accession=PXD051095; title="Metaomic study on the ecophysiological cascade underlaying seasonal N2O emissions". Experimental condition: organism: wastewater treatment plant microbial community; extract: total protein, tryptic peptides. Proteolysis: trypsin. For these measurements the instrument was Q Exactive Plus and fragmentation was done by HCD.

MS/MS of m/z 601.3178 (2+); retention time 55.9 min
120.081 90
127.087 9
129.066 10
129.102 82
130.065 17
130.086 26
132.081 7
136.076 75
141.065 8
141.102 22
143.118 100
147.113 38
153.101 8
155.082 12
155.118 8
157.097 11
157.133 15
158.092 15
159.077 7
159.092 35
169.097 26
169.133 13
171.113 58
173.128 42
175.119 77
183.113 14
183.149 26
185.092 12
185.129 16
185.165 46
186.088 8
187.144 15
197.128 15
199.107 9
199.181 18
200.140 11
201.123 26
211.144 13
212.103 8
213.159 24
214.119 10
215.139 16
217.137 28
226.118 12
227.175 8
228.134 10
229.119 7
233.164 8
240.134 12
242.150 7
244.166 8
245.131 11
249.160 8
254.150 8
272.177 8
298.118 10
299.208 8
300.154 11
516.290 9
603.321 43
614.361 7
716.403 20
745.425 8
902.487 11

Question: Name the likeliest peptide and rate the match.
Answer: AVEWLSANGVR
Certainty: confident, 99%

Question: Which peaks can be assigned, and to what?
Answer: {"143.118": "a2+", "175.119": "y1+", "171.113": "b2+", "603.321": "y6+", "159.092": "imm. W", "716.403": "y7+", "158.092": "y1-NH3+", "902.487": "y8+", "300.154": "b3+", "516.290": "y5+", "153.101": "b2-H2O+"}

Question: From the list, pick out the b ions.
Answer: b2 and b3.

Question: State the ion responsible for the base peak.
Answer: m/z 143.118 corresponds to a2+, i.e. the first 2 residues (AV), charge 1+, minus CO.

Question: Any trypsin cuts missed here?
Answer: No site was missed.

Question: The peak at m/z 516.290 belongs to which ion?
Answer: Peak m/z 516.290 -> y5+: the last 5 residues (ANGVR), charge 1+.